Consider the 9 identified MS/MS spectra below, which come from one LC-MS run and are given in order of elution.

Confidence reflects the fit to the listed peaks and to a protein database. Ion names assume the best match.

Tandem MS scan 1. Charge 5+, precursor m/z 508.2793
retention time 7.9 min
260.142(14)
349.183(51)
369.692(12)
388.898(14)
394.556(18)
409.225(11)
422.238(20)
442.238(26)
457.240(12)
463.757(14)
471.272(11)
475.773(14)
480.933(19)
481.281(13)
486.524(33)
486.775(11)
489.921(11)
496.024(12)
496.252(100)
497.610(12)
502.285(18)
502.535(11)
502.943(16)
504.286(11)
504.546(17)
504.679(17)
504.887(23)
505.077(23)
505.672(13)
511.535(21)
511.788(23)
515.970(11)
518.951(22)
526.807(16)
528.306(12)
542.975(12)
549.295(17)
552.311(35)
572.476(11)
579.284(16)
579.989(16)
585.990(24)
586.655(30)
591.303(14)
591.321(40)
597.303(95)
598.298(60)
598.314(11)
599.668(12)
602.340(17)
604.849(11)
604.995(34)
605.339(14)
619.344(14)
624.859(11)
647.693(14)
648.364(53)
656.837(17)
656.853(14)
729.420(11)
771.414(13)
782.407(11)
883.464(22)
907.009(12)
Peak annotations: 349.183 [y_3], 496.252 [y_4], 597.303 [y_5], 782.407 [y_7], 883.464 [y_8], 442.238 [y_8++], 549.295 [y_10++], 526.807 [b_9++], 591.321 [b_10++], 394.556 [b_10+++], 656.837 [b_11++], 480.933 [b_12+++], 771.414 [b_13++], 552.311 [b_14+++], 585.990 [b_15+++], 907.009 [b_16++], 604.995 [b_16+++], 647.693 [b_17+++], 579.284 [y_5-H2O], 504.679 [p-H2O^5], 260.142 [int(MK)]
First choice: RARPDAEKKEMKTITGKTFSSR
Estimated probability: 99%
Other contenders: none in contention

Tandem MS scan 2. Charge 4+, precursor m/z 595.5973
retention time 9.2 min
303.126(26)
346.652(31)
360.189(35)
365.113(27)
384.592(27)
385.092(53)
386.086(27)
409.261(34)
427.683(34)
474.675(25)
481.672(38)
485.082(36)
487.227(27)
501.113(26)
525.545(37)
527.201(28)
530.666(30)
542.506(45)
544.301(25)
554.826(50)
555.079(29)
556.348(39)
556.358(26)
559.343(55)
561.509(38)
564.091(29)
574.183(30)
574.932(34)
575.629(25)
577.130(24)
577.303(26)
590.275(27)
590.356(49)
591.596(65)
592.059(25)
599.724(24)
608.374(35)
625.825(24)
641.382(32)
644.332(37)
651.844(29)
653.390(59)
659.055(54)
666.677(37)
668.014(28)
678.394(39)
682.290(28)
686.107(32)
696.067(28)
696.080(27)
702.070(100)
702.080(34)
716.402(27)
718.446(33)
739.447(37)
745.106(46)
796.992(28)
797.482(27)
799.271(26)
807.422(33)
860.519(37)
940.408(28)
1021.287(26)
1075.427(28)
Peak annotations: 590.356 [y_5], 718.446 [y_6], 409.261 [y_7++], 678.394 [y_19+++], 702.070 [y_20+++], 702.080 [b_20+++]
First choice: FKANAEKTSGSSIKIVKVSKKE
Estimated probability: 90%
Other contenders: none in contention

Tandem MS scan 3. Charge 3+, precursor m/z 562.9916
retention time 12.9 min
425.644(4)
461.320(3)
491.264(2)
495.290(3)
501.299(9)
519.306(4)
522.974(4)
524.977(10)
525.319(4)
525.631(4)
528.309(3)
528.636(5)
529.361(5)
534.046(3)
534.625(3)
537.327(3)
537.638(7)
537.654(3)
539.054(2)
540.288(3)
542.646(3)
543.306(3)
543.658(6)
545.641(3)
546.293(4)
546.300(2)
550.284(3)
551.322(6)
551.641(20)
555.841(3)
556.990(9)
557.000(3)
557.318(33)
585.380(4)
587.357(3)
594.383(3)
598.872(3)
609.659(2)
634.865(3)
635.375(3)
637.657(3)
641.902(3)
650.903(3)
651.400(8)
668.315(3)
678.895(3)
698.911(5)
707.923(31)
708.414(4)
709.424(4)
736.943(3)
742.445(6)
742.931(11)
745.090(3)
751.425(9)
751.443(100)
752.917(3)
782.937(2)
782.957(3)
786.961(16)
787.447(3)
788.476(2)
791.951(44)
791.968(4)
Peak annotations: 529.361 [y_9++], 650.903 [y_11++], 707.923 [y_12++], 751.443 [y_13++], 501.299 [y_13+++], 786.961 [y_14++], 524.977 [y_14+++], 550.284 [b_10++], 641.902 [y_11-H2O++], 742.445 [y_13-H2O++], 742.931 [y_13-NH3++], 556.990 [p-H2O+++], 557.318 [p-NH3+++]
First choice: NASNNELVRTKTLVK
Estimated probability: 90%
Other contenders: none in contention

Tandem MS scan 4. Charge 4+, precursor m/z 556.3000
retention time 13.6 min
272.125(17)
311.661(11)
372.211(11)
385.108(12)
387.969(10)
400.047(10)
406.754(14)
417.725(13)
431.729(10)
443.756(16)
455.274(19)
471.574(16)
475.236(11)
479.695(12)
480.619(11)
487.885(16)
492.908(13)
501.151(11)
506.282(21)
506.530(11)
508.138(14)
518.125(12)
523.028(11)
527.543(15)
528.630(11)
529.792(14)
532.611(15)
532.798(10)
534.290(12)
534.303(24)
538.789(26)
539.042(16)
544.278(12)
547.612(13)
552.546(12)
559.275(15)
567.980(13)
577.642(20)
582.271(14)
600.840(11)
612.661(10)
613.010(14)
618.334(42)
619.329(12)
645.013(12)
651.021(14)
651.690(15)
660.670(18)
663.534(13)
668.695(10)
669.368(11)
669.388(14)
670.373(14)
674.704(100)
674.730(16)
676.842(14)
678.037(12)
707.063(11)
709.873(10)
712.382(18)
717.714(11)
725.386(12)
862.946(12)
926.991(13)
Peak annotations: 475.236 [y_3], 311.661 [y_4++], 676.842 [y_11++], 532.611 [y_13+++], 651.021 [y_16+++], 674.704 [y_17+++], 717.714 [y_18+++], 272.125 [b_3], 534.290 [b_15+++]
First choice: AEAVQKSRTVDSKSLFHYR
Estimated probability: 90%
Other contenders: none in contention

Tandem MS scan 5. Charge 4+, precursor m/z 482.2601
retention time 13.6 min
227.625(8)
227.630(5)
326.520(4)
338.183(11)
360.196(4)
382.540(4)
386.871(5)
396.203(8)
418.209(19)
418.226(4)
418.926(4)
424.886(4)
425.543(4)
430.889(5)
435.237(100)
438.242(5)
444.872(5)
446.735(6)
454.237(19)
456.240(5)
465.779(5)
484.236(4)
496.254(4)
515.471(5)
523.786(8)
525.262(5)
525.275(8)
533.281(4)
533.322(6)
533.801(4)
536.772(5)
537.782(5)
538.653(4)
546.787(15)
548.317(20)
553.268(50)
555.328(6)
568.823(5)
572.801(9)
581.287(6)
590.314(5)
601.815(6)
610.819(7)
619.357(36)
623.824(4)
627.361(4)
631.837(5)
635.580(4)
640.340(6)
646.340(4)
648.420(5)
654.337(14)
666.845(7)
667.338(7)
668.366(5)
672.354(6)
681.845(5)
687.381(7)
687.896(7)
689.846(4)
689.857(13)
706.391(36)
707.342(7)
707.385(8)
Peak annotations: 338.183 [y_2], 435.237 [y_3], 548.317 [y_4], 619.357 [y_5], 706.391 [y_6], 687.381 [y_13++], 553.268 [b_5], 707.342 [b_7], 418.226 [b_8++], 446.735 [b_9++], 546.787 [b_11++], 610.819 [b_12++], 654.337 [b_13++], 689.857 [b_14++], 418.209 [y_3-NH3], 537.782 [b_11-H2O++], 601.815 [b_12-H2O++], 525.275 [a_5]
First choice: GRMHAPGKGLSQSALPYR
Estimated probability: 99%
Other contenders: none in contention

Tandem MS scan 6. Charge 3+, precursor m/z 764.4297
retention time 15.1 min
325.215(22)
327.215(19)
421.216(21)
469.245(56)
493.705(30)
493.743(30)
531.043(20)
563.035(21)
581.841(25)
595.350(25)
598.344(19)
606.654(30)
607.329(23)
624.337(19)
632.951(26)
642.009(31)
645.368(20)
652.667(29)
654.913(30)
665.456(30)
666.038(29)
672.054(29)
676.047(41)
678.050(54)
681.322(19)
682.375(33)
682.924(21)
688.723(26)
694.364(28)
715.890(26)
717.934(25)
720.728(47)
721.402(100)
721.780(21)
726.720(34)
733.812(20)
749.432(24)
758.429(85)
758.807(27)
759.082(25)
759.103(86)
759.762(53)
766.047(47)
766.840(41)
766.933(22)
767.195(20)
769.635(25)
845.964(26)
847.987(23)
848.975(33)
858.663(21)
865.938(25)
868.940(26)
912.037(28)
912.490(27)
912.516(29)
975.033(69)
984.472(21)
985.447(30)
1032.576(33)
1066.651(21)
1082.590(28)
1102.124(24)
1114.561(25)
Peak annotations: 469.245 [y_4], 984.472 [y_9], 975.033 [y_17++], 1066.651 [b_9], 682.924 [b_12++], 847.987 [b_15++], 912.037 [b_16++], 694.364 [y_6-H2O], 581.841 [b_10-NH3++], 717.934 [b_13-NH3++], 758.429 [p-H2O+++]
First choice: KTLPQKIQELKGSQDKHAEL
Estimated probability: 90%
Other contenders: none in contention

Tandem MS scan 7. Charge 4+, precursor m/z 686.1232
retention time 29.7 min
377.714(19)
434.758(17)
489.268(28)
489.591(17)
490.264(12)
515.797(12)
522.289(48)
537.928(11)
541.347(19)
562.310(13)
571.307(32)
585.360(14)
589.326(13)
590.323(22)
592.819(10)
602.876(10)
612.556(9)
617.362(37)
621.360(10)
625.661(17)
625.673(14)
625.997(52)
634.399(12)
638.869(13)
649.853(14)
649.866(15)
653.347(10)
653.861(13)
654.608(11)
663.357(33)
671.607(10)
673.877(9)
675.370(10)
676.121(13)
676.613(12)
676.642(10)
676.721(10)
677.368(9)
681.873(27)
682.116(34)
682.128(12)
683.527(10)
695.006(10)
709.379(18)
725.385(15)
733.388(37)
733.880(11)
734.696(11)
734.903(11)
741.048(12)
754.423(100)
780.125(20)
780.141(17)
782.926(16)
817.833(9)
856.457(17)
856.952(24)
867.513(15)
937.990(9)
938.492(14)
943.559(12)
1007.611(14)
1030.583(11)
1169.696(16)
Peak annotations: 617.362 [y_5], 754.423 [y_6], 377.714 [y_6++], 867.513 [y_7], 1030.583 [y_8], 515.797 [y_8++], 589.326 [y_9++], 733.388 [b_13++], 489.268 [b_13+++], 782.926 [b_14++], 522.289 [b_14+++], 856.457 [b_15++], 571.307 [b_15+++], 937.990 [b_16++], 625.661 [b_16+++], 663.357 [b_17+++], 590.323 [b_10-NH3++], 681.873 [p-NH3++++], 682.128 [p-NH3++++ isotope], 856.952 [b_15++ isotope], 938.492 [b_16++ isotope]
First choice: LRRPPGREAYPGDVFYLHSRLLE
Estimated probability: 90%
Other contenders: none in contention

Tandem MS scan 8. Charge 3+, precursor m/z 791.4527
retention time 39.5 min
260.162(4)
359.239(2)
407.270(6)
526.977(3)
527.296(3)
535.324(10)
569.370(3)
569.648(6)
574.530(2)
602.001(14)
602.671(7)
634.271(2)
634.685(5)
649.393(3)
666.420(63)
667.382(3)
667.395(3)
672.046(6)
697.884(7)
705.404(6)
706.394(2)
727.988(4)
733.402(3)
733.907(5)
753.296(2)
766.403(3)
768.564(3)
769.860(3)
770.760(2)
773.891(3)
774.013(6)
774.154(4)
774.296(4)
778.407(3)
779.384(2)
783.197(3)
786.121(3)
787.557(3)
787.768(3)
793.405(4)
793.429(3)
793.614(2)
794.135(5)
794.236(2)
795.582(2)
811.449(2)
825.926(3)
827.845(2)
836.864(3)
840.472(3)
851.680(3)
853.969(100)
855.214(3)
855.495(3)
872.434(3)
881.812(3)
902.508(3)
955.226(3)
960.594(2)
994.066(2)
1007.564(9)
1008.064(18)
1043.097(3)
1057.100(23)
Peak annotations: 260.162 [y_2], 569.370 [y_5], 666.420 [y_6], 697.884 [b_14++], 733.402 [b_15++], 853.969 [b_17++], 902.508 [b_18++], 1007.564 [b_20++], 1057.100 [b_21++], 649.393 [y_6-NH3], 407.270 [int(PPLV)], 535.324 [int(PPLVQ)], 733.907 [b_15++ isotope], 1008.064 [b_20++ isotope]
First choice: ARTALPRGTGNEVAALQPPLVQL
Estimated probability: 90%
Other contenders: none in contention

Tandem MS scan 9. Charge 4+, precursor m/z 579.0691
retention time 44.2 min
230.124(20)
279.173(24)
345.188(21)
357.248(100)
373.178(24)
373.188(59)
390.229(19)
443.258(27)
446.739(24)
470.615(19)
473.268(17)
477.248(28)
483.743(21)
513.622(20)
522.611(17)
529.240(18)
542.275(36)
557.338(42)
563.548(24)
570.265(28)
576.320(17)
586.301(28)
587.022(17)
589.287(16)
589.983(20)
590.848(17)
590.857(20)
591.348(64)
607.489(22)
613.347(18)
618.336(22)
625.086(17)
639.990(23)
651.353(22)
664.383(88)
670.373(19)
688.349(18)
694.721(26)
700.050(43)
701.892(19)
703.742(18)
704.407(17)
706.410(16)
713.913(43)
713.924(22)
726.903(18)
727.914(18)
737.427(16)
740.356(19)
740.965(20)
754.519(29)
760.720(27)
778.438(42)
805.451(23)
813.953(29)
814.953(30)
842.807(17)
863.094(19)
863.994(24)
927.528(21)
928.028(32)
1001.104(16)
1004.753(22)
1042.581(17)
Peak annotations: 357.248 [y_3], 754.519 [y_7], 590.848 [y_11++], 664.383 [y_12++], 443.258 [y_12+++], 713.913 [y_13++], 778.438 [y_14++], 813.953 [y_15++], 927.528 [y_17++], 700.050 [y_19+++], 805.451 [y_15-NH3++], 570.265 [b_5-H2O], 373.188 [int(QPF)], 928.028 [y_17++ isotope]
First choice: SQPFQVAEVFTGHMGKLVPLK
Estimated probability: 90%
Other contenders: none in contention

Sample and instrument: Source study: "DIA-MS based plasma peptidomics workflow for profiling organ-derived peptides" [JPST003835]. Sample origin: Mus musculus. No protease step here; the peptides were measured undigested. The instrument was timsTOF HT.